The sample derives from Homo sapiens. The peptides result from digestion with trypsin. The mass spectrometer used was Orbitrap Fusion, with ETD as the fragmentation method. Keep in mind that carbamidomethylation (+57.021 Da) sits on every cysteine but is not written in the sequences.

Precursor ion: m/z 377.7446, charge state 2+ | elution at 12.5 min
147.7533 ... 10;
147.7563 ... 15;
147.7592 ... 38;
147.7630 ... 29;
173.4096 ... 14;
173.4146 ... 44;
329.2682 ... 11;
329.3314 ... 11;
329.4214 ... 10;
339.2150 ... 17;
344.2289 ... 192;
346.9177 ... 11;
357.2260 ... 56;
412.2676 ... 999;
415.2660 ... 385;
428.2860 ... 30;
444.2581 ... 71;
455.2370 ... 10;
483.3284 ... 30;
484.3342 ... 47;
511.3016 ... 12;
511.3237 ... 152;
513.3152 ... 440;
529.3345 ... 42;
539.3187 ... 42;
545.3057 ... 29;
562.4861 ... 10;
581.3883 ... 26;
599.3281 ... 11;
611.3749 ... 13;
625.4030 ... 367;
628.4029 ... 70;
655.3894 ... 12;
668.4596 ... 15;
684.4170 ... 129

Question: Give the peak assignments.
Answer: 344.2289 c3; 412.2676 z4; 415.2660 c4; 428.2860 y4; 513.3152 z5; 529.3345 y5; 611.3749 z6+H; 625.4030 c6

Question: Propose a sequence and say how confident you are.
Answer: KPTAIPK - 98%